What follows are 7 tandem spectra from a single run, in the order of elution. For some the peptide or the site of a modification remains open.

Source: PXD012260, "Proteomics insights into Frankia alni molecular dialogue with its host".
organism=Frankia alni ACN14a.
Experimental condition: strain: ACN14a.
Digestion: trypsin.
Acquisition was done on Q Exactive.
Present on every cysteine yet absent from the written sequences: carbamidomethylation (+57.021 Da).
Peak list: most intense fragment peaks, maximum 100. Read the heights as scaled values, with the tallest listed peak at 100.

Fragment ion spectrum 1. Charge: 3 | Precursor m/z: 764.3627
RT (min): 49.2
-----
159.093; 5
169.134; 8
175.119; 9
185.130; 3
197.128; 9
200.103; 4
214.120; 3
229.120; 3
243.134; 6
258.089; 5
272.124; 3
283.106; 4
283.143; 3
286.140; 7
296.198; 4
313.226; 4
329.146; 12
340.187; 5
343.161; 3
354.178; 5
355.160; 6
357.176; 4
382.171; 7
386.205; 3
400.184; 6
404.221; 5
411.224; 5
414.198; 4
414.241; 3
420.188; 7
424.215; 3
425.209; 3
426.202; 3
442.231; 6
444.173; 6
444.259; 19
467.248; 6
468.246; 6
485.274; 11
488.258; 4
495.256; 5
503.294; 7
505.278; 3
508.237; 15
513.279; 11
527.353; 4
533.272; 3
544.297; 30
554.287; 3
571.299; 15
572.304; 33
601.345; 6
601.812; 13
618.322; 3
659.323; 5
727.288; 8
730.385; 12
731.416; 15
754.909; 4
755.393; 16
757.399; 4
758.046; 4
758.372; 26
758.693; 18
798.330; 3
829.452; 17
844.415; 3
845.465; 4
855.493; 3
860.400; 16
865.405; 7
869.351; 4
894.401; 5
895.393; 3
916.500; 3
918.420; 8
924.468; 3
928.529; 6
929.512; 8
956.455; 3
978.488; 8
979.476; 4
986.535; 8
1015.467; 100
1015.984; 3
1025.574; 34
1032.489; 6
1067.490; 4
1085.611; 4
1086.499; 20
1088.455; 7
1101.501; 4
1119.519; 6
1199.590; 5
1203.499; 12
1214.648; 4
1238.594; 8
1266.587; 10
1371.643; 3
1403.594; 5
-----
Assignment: RLWDSWEDDAEIRDVATGR at M+1
Estimated confidence: probable, 90%
Other possibilities: none close
Modifications: none | Chemical formula: C98H148N30O34 | Cleavages seen: 11 of 18 | Neutral mass: 2290.066 Da (M+1 peak)
Interpreted peaks: 572.304: b4 13C | 544.297: y10^2+ | 444.259: y8^2+ | 860.400: y15^2+ | 571.299: b4 | 601.812: y11^2+ | 1203.499: b9 | 175.119: y1 | 503.294: y5 | 286.140: DVA internal | 894.401: b14^2+ | 1403.594: b11 | 159.093: immonium W | 659.323: y12^2+ | 404.221: y4 | 414.198: b6-NH3^2+ | 1067.490: y18^2+ | 757.399: y7-NH3 | 618.322: y6 | 844.415: b6

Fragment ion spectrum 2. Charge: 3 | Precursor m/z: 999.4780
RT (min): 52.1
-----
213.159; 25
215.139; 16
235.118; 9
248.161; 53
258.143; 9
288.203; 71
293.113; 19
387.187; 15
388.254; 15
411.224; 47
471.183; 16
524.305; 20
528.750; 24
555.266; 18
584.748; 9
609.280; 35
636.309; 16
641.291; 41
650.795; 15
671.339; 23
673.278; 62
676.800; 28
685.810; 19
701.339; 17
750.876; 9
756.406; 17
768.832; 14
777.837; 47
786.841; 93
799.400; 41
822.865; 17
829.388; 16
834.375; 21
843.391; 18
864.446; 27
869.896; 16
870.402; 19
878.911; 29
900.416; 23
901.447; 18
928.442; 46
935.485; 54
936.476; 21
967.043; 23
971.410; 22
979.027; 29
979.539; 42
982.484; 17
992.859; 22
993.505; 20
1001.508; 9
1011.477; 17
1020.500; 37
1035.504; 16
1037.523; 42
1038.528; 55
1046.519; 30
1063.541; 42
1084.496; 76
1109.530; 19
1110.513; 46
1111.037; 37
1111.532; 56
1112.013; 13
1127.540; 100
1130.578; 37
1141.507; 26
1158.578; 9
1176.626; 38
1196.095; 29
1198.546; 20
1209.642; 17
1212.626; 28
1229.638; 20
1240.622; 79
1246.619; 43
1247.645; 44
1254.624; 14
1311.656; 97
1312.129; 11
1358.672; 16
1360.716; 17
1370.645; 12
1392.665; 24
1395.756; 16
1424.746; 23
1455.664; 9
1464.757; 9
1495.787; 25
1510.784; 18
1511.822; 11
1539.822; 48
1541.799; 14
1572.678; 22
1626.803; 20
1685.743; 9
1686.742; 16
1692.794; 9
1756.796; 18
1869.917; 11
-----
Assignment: IMM[Dioxidation]HQPSGGIGGTASDIAIQAEQM[Oxidation]LYTK
Estimated confidence: possible, 50%
Other possibilities: IM[Dioxidation]MHQPSGGIGGTASDIAIQAEQM[Oxidation]LYTK [unlikely, 30%]
Positional isomers that this scan does not fully resolve.
Source protein: ATP-dependent Clp protease proteolytic subunit (clpP, Q0RPH3) | Protein positions: 130-157 | Species: Frankia alni | Neutral mass: 2995.412 Da
Interpreted peaks for the first candidate: 1127.540: y9 | 1311.656: y11 | 786.841: b16^2+ | 1240.622: y10 | 1084.496: b10 | 673.278: b5 | 935.485: y8-CH4SO | 248.161: y2 | 411.224: y3 | 777.837: b16-H2O^2+ | 928.442: y7 | 1110.513: y9-NH3 | 1063.541: y9-CH4SO | 799.400: y6 | 641.291: b13-H2O^2+ | 1176.626: y10-CH4SO | 878.911: b18^2+ | 676.800: b14-H2O^2+ | 864.446: y7-CH4SO | 1141.507: b11 | 1424.746: y12 | 671.339: y5 | 971.410: b9 | 1572.678: b16 | 834.375: b17-H2O^2+ | 524.305: y4 | 1626.803: y14 | 1198.546: b12 | 870.402: b18-NH3^2+ | 1109.530: y9-H2O | 685.810: b14^2+ | 555.266: y9-H2O^2+ | 843.391: b17^2+ | 1756.796: b18 | 869.896: b18-H2O^2+ | 1686.742: b17 13C | 387.187: ASDI internal | 1370.645: b14 | 1869.917: b19 | 1685.743: b17

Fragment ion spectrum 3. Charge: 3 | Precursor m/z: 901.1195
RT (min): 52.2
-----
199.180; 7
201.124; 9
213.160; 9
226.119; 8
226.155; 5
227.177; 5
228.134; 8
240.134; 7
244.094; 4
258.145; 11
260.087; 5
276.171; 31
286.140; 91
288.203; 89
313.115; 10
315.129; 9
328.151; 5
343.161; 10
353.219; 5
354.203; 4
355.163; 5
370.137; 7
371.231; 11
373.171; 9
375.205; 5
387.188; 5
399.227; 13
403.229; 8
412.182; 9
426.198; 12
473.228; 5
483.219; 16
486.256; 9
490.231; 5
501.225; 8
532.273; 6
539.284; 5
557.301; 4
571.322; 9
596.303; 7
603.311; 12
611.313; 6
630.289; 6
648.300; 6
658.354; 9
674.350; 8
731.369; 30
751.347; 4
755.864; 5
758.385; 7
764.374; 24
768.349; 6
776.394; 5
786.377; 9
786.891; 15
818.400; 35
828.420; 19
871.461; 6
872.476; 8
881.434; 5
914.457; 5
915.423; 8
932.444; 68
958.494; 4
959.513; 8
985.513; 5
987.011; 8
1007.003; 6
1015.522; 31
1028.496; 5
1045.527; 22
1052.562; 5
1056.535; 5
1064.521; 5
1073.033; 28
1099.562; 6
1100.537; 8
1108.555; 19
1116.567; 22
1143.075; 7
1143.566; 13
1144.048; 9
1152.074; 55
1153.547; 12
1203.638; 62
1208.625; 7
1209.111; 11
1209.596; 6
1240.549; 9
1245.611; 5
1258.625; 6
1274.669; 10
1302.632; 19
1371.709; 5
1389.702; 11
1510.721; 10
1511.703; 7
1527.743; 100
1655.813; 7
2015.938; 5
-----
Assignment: GDLLSAN[Deamidated]GGIFKPQGEAINSGAAEDIR
Estimated confidence: confident, 99%
Other possibilities: none close
Modifications: deamidation on N7 | Chemical formula: C115H185N33O42 | Cleavages seen: 21 of 26 | Source protein: Malate dehydrogenase (mdh, Q0RE66) | Protein positions: 100-126 | Species: Frankia alni | Neutral mass: 2700.337 Da
Interpreted peaks: 1527.743: y15 | 286.140: b3 | 288.203: y2 | 932.444: y9 | 1152.074: y23^2+ | 818.400: y8 | 1015.522: y20^2+ | 276.171: FK internal | 731.369: y7 | 1073.033: y21^2+ | 764.374: y15^2+ | 1045.527: y10 | 1116.567: y11 | 828.420: y16^2+ | 1302.632: y13 | 1108.555: y22^2+ | 483.219: PQGEA internal | 399.227: b4 | 1143.566: y23-NH3^2+ | 603.311: y5 | 258.145: a3 | 371.231: a4 | 1510.721: y15-NH3 | 343.161: N[Deamidated]GGI internal | 315.129: QGE internal | 486.256: b5 | 412.182: PQGE internal | 201.124: LS internal | 915.423: y9-NH3 | 403.229: y3 | 226.119: PQ internal | 674.350: y6 | 987.011: y19^2+ | 228.134: IN internal | 199.180: LL-CO internal | 1143.075: y23-H2O^2+ | 596.303: PQGEAI internal | 532.273: y4 | 1007.003: y20-NH3^2+ | 768.349: b9-H2O | 881.434: b10-H2O | 227.177: LL internal | 539.284: b6-H2O | 375.205: GGIF internal | 1028.496: b11-H2O | 755.864: y15-NH3^2+ | 1245.611: y12 | 1064.521: y21-NH3^2+ | 387.188: LSAN[Deamidated] internal | 226.155: KP internal | 244.094: AN[Deamidated]G internal | 958.494: y18^2+ | 557.301: b6

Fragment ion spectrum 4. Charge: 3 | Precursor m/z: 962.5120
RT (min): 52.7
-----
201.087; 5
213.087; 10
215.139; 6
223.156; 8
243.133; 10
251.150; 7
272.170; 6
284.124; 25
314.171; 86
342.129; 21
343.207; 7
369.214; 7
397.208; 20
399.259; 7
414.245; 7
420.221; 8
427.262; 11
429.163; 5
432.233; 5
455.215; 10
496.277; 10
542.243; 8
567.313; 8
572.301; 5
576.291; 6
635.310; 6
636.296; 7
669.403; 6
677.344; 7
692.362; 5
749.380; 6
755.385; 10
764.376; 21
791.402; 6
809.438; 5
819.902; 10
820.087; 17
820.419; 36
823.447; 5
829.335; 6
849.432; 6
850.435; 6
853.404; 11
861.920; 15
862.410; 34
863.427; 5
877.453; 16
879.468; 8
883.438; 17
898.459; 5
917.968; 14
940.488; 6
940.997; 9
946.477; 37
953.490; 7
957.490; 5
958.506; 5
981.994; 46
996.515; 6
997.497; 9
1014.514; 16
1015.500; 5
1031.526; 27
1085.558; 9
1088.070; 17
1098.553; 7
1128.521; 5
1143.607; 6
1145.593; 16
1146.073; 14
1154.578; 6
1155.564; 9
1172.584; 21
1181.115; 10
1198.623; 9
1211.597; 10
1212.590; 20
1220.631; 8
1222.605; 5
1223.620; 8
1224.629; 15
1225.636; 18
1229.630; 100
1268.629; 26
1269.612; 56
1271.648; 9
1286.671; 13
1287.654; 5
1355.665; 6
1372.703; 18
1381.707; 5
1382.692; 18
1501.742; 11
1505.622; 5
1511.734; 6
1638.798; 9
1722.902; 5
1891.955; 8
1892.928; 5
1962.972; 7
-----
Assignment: LAELPADLVAGPVHETVSAHLSTGMAAAR at M+1
Estimated confidence: confident, 99%
Other possibilities: none close
Modifications: none | Chemical formula: C125H206N36O40S | Cleavages seen: 20 of 28 | Source protein: CHAD domain-containing protein (FRAAL0601, Q0RT28) | Protein positions: 319-347 | Species: Frankia alni | Neutral mass: 2884.514 Da (M+1 peak)
Interpreted peaks: 1229.630: y25^2+ | 314.171: b3 | 981.994: y20^2+ | 946.477: y19^2+ | 1031.526: y21^2+ | 284.124: PAD internal | 764.376: y8 | 1172.584: y12 | 397.208: LPAD internal | 1372.703: y14 | 1088.070: y22^2+ | 1014.514: y10 | 1145.593: y23^2+ | 877.453: y9 | 917.968: y18^2+ | 427.262: b4 | 1501.742: y15 | 496.277: PADLV internal | 819.902: y16^2+ | 1181.115: y24^2+ | 243.133: EL internal | 1638.798: y16 | 997.497: y10-NH3 | 1271.648: y13 | 1085.558: y11 | 1155.564: y12-NH3 | 1220.631: y25-H2O^2+ | 1891.955: y19 | 567.313: PADLVA internal | 223.156: HL-CO internal | 399.259: a4 | 677.344: y7 | 251.150: HL internal | 1962.972: y20 | 1355.665: y14-NH3 | 215.139: EL-CO internal | 996.515: y10-H2O | 1154.578: y12-H2O | 576.291: y6 | 823.447: b8 | 201.087: AE internal | 692.362: b7-H2O

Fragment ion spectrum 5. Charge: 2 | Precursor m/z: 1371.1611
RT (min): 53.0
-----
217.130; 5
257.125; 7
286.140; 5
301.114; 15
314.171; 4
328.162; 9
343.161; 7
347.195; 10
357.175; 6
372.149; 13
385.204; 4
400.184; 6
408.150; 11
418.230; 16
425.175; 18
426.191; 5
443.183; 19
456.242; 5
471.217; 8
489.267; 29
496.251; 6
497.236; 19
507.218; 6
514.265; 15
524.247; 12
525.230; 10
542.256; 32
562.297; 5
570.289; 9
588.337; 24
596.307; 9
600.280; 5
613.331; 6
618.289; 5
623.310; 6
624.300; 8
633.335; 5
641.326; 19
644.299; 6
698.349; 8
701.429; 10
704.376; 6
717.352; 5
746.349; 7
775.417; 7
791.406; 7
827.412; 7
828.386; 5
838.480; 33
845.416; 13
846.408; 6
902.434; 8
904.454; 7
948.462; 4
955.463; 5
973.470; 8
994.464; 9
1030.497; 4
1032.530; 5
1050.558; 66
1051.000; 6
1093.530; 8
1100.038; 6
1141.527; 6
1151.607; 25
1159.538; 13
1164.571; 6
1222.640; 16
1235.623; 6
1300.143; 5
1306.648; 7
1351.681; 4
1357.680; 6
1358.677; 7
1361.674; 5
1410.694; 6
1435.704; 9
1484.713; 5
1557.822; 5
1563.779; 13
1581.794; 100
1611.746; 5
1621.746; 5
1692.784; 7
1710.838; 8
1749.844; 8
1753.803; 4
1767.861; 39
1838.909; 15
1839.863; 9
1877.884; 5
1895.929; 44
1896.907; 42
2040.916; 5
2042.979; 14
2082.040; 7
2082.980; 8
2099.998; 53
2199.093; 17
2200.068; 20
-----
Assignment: AAGQDVVGFGAGEPDFATPDHIVAAAEK at M+1
Estimated confidence: confident, 99%
Other possibilities: none close
Modifications: none | Chemical formula: C121H182N32O41 | Cleavages seen: 19 of 27 | Source protein: Aminotransferase (aspC, Q0RRT8) | Protein positions: 28-55 | Species: Frankia alni | Neutral mass: 2740.308 Da (M+1 peak)
Interpreted peaks: 1581.794: y15 | 1050.558: y10 | 2099.998: y21 | 1895.929: y19 | 1767.861: y17 | 838.480: y8 | 542.256: b6 | 489.267: y5 | 1151.607: y11 | 588.337: y6 | 443.183: b5 | 641.326: b7 | 425.175: b5-H2O | 2199.093: y22 | 418.230: y4 | 1222.640: y12 | 301.114: GQD internal | 514.265: a6 | 1838.909: y18 | 2042.979: y20 | 1159.538: b13 | 372.149: AGQD internal | 1563.779: y15-H2O | 845.416: b9 | 524.247: b6-H2O | 347.195: y3 | 525.230: b6-NH3 | 701.429: y7 | 328.162: b4 | 2082.980: y21-NH3 | 624.300: b7-NH3 | 973.470: b11 | 698.349: b8 | 902.434: b10 | 1710.838: y16 | 1749.844: y17-H2O | 343.161: QDV internal | 827.412: b9-H2O | 791.406: y15^2+ | 257.125: AGQ internal | 613.331: a7 | 623.310: b7-H2O | 400.184: GQDV internal | 1100.038: y22^2+ | 1141.527: b13-H2O | 1877.884: y19-H2O | 955.463: b11-H2O | 1361.674: parent-H2O^2+ | 828.386: b9-NH3 | 633.335: PDHIVA internal | 562.297: PDHIV internal | 314.171: DVV internal | 1351.681: y13-H2O | 948.462: y19^2+ | 1030.497: b12

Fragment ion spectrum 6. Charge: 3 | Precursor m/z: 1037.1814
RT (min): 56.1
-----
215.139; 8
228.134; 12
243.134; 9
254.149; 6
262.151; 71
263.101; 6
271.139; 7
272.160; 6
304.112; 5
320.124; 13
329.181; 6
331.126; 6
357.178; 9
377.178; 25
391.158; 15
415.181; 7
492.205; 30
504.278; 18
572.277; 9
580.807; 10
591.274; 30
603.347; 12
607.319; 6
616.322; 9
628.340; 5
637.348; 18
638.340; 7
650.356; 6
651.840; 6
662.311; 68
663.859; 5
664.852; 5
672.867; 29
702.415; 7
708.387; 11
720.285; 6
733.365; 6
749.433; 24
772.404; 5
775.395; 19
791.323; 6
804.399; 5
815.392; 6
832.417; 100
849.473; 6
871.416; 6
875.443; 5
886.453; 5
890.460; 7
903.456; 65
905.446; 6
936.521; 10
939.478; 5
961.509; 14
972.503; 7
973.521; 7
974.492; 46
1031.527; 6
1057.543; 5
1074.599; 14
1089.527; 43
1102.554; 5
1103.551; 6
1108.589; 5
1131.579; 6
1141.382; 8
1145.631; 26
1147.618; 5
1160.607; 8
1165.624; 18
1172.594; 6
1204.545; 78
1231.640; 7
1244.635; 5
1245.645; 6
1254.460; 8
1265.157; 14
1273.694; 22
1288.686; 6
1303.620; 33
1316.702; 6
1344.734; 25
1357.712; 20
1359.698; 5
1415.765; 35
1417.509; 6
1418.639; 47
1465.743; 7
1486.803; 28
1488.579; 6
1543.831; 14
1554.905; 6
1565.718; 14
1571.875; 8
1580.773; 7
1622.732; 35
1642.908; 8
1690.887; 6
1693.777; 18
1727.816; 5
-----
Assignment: ALSLQVHPDLAQAAAGFDVDDAAGLAVDDSR at M+1
Estimated confidence: confident, 99%
Other possibilities: none close
Modifications: none | Chemical formula: C133H210N38O48 | Cleavages seen: 23 of 30 | Source protein: Mannose-6-phosphate isomerase (manA, Q0RR92) | Protein positions: 82-112 | Species: Frankia alni | Neutral mass: 3108.522 Da (M+1 peak)
Interpreted peaks: 832.417: y8 | 1204.545: y12 | 262.151: y2 | 662.311: y6 | 903.456: y9 | 1418.639: y14 | 974.492: y10 | 1089.527: y11 | 1415.765: b14 | 1622.732: y16 | 1303.620: y13 | 492.205: y4 | 591.274: y5 | 672.867: b13^2+ | 1486.803: b15 | 1145.631: b11 | 1344.734: b13 | 377.178: y3 | 749.433: b7 | 1273.694: b12 | 775.395: y7 | 637.348: b12^2+ | 1693.777: y17 | 1565.718: y15 | 1074.599: b10 | 1543.831: b16 | 961.509: b9 | 320.124: GFD internal | 228.134: QV internal | 708.387: b14^2+ | 271.139: AQA internal | 263.101: FD internal | 329.181: SLQ internal | 254.149: b3-H2O | 1690.887: b17 | 272.160: b3 | 1103.551: b22^2+ | 815.392: y8-NH3 | 663.859: b13-H2O^2+ | 628.340: b12-H2O^2+

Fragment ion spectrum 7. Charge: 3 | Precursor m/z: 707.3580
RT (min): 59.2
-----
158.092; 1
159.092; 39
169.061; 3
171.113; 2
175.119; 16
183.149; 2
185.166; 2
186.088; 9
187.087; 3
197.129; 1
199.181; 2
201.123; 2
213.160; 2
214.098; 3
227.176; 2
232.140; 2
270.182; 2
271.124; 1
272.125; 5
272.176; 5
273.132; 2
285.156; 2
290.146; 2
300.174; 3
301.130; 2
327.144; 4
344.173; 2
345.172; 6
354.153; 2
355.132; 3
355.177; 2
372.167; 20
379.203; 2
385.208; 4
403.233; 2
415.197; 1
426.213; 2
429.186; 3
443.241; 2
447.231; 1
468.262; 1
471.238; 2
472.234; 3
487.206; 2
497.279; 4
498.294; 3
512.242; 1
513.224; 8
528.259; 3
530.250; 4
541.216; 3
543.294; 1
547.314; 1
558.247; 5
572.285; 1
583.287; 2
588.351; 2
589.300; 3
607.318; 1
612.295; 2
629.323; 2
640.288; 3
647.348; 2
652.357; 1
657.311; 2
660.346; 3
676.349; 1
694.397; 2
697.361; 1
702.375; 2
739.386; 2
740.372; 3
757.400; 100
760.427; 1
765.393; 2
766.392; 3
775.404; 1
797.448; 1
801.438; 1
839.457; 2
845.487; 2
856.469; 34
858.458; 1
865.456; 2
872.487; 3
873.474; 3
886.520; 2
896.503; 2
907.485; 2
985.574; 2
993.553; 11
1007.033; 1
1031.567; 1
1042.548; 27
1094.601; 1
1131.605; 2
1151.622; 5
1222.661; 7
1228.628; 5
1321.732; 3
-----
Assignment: VTDGPWFDSQLAVLELDGR at M+2
Estimated confidence: likely, 65%
Other possibilities: none close
Neutral mass: 2119.052 Da (M+2 peak)
Interpreted peaks: 159.092: immonium W | 175.119: y1 | 589.300: y5 | 872.487: y8 | 232.140: y2 | 702.375: y6 | 201.123: b2 | 985.574: y9 | 158.092: y1-NH3 | 801.438: y7